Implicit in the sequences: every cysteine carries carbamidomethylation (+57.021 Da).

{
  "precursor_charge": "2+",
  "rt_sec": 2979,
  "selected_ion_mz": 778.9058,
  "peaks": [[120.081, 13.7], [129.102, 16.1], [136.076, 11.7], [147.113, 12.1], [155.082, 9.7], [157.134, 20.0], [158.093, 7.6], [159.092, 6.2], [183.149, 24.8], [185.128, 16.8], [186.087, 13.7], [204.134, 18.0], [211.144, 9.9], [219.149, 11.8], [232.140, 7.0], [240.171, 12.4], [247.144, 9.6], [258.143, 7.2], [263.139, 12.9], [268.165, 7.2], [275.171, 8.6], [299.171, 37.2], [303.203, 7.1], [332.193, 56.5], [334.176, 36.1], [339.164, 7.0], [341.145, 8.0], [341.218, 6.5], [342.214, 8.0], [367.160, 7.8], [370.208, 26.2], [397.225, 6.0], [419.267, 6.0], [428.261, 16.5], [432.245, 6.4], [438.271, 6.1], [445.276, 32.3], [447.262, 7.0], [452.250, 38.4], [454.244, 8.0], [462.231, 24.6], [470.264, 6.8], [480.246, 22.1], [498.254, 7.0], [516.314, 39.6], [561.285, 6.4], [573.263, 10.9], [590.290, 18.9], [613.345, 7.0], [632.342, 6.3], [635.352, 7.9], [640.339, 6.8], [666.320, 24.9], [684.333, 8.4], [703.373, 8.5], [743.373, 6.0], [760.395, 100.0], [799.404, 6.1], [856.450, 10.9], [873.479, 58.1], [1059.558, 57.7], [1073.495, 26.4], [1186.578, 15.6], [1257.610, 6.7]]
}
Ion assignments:
y1+ +K 147.113
y2+ +G 204.134
y5+ +GNS 462.231
y6+ +Q 590.290
y7+ +I 703.373
y8+ +G 760.395
y9+ +I 873.479
y10+ +W 1059.558
y12++ +PI 635.352
b5+ 498.254
b6+ +W 684.333
y1-H2O+ 129.102
y6-NH3+ 573.263
y8-NH3+ 743.373
y9-NH3+ 856.450
b4-H2O+ 367.160
b5-H2O+ 480.246
b6-H2O+ 666.320
a5+ 470.264
int GPI 268.165
int GIQ 299.171
int PIW 397.225
int GPIW 454.244
immonium W 159.092
Hits:
- ETGPIWIGIQGNSGK | 0.99
Modifications: none | Elemental formula: C69H109N19O22 | Precursor error: -1.5 ppm | Explained intensity: 46% | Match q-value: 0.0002 | Observed mass: 1555.797 Da

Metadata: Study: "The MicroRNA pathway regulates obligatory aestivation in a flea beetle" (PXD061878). This sample is of Psylliodes chrysocephalus origin. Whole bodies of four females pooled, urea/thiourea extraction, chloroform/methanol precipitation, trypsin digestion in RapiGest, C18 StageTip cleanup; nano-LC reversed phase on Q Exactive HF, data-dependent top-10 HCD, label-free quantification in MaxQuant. Recorded for this sample: material: whole body, adult females (pool of 4). Enzymatic digestion was performed using trypsin. Which fragmentation method? HCD.